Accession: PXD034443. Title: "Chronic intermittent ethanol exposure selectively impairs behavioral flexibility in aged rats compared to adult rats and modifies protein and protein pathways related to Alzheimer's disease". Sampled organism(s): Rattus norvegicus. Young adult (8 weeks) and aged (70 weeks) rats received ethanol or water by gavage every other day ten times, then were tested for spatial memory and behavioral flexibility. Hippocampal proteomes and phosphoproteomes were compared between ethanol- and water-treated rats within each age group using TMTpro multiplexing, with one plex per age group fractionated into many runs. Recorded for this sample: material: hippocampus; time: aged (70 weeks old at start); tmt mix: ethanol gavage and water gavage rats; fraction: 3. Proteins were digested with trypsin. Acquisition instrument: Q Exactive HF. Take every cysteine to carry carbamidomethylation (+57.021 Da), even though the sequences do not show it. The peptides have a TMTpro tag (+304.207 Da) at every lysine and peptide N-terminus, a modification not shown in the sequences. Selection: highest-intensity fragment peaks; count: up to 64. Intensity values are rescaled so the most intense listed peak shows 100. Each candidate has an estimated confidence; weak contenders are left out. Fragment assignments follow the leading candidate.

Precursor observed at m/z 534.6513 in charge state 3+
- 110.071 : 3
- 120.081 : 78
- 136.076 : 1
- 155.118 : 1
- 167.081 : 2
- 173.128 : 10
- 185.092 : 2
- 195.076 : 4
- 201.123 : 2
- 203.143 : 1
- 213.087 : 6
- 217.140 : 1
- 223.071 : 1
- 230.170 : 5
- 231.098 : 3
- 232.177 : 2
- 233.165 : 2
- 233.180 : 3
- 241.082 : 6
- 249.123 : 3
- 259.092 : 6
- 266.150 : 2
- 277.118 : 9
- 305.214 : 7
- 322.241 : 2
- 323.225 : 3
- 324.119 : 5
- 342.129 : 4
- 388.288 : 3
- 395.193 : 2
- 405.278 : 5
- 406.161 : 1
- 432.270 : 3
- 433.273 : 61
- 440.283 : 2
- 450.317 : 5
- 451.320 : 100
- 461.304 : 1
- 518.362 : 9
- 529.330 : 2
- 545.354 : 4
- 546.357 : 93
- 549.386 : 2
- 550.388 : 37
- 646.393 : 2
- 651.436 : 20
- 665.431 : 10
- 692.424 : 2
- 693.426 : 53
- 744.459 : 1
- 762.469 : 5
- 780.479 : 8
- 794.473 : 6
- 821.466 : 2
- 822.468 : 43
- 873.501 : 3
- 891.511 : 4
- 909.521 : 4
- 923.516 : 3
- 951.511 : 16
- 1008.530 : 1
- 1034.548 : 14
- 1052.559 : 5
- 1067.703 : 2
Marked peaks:
451.320 y1
550.388 y2
651.436 y3
780.479 y4
909.521 y5
433.273 b1
546.357 b2
693.426 b3
822.468 b4
951.511 b5
1052.559 b6
762.469 y4-H2O
891.511 y5-H2O
529.330 b2-NH3
1034.548 b6-H2O
405.278 a1
518.362 a2
665.431 a3
794.473 a4
923.516 a5
173.128 internal TV-CO
201.123 internal TV
213.087 internal ET-H2O
231.098 internal ET
241.082 internal EE-H2O
249.123 internal FE-CO
259.092 internal EE
277.118 internal FE
406.161 internal FEE
120.081 Imm-F
305.214 intact tag
Peptide call: QLFEETVK
Estimated confidence: confident, 99%
Other candidates: none
Modified residues: only the fixed ones | Theoretical neutral mass: 1600.9322 Da | Precursor mass error: -0.1 ppm | Share of listed intensity explained: 88% | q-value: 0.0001 | Source protein: Golgin A7 family, member B (Golga7b, A0ABK0LAJ0) | Location: 224-231 | Taxon: Rattus norvegicus